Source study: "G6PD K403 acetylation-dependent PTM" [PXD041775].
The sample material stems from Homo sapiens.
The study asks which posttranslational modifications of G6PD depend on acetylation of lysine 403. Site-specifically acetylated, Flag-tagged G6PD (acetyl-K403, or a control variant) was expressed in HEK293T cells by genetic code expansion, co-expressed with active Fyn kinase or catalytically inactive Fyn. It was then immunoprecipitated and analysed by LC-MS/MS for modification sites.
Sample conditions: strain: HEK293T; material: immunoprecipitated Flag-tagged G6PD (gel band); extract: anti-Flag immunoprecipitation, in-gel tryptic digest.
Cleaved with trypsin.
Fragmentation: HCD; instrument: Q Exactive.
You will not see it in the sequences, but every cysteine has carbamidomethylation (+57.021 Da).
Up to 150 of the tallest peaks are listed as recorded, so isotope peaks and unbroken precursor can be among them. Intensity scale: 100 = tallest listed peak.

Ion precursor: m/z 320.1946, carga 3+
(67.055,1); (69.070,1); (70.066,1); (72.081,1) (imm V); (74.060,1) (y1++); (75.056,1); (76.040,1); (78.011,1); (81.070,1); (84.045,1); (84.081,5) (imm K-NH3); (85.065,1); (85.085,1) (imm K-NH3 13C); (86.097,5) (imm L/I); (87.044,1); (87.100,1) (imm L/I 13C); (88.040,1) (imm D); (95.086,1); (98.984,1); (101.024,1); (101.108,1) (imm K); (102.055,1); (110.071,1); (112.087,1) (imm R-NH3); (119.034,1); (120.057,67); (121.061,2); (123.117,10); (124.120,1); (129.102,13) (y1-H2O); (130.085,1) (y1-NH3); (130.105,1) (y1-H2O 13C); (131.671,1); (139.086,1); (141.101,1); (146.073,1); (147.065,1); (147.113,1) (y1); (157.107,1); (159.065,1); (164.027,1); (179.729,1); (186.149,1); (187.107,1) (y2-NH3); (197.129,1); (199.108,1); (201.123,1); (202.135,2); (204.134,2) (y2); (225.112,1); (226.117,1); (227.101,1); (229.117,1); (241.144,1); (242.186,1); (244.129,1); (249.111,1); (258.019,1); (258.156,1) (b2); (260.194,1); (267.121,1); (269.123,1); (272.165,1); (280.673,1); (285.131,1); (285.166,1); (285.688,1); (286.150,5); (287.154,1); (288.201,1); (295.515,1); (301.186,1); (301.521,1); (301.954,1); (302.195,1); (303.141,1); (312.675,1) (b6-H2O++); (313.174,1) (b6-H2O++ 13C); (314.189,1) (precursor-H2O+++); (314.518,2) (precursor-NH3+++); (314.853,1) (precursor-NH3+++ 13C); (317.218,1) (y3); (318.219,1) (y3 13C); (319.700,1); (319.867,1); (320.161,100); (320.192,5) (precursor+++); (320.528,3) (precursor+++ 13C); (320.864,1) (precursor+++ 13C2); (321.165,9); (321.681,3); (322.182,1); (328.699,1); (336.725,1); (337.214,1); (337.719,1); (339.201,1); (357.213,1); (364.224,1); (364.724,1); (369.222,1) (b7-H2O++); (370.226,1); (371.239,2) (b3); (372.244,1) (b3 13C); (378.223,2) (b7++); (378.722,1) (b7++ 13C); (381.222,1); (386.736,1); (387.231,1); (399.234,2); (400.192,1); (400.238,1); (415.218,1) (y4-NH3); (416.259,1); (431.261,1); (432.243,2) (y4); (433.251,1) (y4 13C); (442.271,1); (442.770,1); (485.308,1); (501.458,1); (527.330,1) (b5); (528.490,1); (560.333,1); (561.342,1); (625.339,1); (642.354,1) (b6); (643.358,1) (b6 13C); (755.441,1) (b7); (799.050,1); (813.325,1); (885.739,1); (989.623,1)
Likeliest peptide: TRLGVDIGK - 0.90
Mods: none | Calculated monoisotopic mass: 957.5607 Da | Error: +1.3 ppm | Matched intensity: 19% | Bonds covered: 6 of 8 | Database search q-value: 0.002 | Protein: ADP/ATP translocase 4 (SLC25A31, Q9H0C2) | Location: 151-159 | Measured neutral mass: 957.562 Da | Residues the ladder does not order: T1-R2, G4-V5